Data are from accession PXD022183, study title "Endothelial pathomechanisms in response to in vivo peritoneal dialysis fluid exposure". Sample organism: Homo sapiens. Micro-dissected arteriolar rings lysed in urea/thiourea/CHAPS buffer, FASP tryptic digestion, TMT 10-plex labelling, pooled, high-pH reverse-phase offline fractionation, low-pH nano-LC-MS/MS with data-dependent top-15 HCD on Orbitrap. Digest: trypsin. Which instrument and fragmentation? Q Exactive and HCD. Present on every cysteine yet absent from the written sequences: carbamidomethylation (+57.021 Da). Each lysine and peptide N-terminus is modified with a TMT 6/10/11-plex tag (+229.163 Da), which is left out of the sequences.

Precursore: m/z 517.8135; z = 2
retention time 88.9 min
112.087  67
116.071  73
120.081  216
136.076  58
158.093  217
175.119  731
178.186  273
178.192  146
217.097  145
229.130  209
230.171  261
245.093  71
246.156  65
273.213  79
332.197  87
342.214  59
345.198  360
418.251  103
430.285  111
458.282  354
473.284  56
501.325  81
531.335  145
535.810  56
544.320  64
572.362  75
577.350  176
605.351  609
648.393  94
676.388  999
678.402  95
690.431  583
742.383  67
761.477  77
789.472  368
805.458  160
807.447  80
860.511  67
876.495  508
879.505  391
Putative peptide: DLFALAR
Assignment confidence: very high
Molecular formula: C45[13C]4H80N11[15N]O12; Theoretical neutral mass: 1033.6123 Da; Error: +0.1 ppm; Explained intensity: 66%; Protein match: Mitochondrial inner membrane m-AAA protease component AFG3L2 (AFG3L2, Q9Y4W6); Protein positions: 391-397; Organism: Homo sapiens; Observed mass: 1033.612 Da
Marked peaks: 676.388 b4, 175.119 y1, 605.351 b3, 690.431 y6, 789.472 b5, 345.198 b1, 458.282 b2, 230.171 tag ion, 158.093 y1-NH3, 120.081 Imm-F, 229.130 y2-NH3, 577.350 y5, 648.393 a4, 332.197 int. LFA, 761.477 a5, 860.511 b6, 112.087 Imm-R-NH3, 246.156 y2, 342.214 y3-NH3